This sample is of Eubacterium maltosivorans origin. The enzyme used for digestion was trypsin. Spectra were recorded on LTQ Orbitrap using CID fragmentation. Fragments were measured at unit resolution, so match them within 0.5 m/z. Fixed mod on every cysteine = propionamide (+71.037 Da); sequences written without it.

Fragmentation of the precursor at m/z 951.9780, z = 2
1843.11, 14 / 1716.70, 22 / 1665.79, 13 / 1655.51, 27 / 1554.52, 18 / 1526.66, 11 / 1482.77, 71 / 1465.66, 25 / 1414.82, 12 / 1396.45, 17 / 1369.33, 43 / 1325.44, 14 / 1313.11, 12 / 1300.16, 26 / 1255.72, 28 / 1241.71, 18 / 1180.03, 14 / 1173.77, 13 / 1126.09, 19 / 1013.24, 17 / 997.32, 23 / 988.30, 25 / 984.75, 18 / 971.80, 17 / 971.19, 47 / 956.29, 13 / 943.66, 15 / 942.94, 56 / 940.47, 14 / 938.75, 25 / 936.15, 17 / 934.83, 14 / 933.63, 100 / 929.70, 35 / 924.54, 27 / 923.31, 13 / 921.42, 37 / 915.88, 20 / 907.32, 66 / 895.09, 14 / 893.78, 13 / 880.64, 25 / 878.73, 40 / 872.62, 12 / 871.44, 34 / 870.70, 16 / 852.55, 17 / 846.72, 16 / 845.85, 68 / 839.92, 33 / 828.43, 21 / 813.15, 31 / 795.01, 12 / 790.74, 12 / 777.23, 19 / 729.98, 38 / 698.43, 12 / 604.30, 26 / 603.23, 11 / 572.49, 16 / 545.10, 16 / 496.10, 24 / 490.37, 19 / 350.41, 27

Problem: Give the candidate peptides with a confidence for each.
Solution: IVHAINEEDGYTAIETK
Reliability: 99%

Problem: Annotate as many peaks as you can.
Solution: 350.41 b3, 490.37 y4, 828.43 b15²⁺, 845.85 y15²⁺, 942.94 p-H2O²⁺, 997.32 y9, 1241.71 b11, 1255.72 y11, 1369.33 y12, 1465.66 y13-NH3, 1482.77 y13, 1526.66 b14

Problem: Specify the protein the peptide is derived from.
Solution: FAD-dependent oxidoreductase (CPZ25_007860, A0A4P9C973), residues 96 to 112.

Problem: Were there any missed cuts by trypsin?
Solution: No missed cleavages.

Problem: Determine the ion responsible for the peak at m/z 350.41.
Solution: Ion: b3. m/z: 350.41. Corresponds to the first 3 residues (IVH), charge 1+.

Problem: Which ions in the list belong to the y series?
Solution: y4, y9, y11, y12, y13 and y15.